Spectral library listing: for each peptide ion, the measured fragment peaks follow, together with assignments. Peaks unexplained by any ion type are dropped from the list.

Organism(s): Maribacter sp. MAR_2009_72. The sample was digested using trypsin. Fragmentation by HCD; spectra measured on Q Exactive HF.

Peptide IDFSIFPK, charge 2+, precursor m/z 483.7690
70.0658	6	P immonium
84.0812	5	K-NH3 immonium
86.0968	100	L/I immonium
120.0810	23	F immonium
129.1020	6	y1-H2O+
130.0865	2	y1-NH3+
147.1128	6	y1+
201.1233	14	a2+
207.1130	2	int FS-CO
217.1348	2	int FP-CO
226.1554	3	y2-H2O+
229.1184	14	b2+
235.1084	2	int FS
244.1655	30	y2+
245.1300	2	int FP
332.1249	2	int DFS-H2O
348.1942	3	a3+
350.1349	3	int DFS
391.2340	9	y3+
445.2048	5	b4-H2O+
463.2195	2	b4+
504.3178	2	y4+
591.3501	5	y5+
738.4149	9	y6+
853.4446	6	y7+
ID confidence: confident, 99%

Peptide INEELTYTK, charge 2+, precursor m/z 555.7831
84.0445	6	E-H2O immonium
84.0809	17	K-NH3 immonium
86.0966	100	L/I immonium
87.0556	6	N immonium
102.0551	6	E immonium
129.1021	30	y1-H2O+
130.0861	6	y1-NH3+
136.0757	8	Y immonium
147.1126	15	y1+
200.1397	4	a2+
211.1080	5	b2-NH3+
228.1340	10	b2+
248.1602	7	y2+
340.1479	3	b3-NH3+
357.1762	15	b3+
411.2185	4	y3+
512.2678	7	y4+
625.3543	7	y5+
754.3843	12	y6+
883.4338	9	y7+
997.4736	8	y8+
ID confidence: fairly confident, 90%